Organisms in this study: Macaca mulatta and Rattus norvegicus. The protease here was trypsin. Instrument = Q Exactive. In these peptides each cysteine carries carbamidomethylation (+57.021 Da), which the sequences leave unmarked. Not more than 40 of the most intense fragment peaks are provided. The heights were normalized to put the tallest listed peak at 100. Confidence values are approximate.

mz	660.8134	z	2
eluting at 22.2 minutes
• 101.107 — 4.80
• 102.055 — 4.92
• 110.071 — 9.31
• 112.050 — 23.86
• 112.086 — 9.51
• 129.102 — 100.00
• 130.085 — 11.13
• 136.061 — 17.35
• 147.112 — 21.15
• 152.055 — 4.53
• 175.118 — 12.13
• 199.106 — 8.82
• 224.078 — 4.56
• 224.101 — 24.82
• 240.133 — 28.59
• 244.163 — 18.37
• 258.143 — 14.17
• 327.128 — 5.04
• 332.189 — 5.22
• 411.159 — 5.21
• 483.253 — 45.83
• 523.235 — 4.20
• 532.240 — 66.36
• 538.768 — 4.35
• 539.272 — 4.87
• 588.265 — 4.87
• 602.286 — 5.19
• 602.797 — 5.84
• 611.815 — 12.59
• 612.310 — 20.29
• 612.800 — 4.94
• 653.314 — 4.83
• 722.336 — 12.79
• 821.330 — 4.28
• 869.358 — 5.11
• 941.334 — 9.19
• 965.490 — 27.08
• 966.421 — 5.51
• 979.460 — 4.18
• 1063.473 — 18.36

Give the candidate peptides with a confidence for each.
KEPPSKQDS(ph)PK
P(correct): 98%

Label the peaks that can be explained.
101.11: a1; 102.06: Imm-E; 129.10: y1-H2O; 130.09: y1-NH3; 147.11: y1; 240.13: b2-H2O; 244.16: y2; 258.14: b2; 411.16: y3; 483.25: y9-H3PO4²⁺; 523.24: y9-H2O²⁺; 532.24: y9²⁺; 538.77: b10-H3PO4²⁺; 539.27: b10-H3PO4²⁺ iso1; 611.82: prec-H3PO4²⁺; 965.49: y9-H3PO4; 966.42: y8; 1063.47: y9

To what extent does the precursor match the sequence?
Theory gives m/z 660.8134; the error is then 0.0 ppm.

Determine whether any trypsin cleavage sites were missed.
2 missed: after K1 and K6.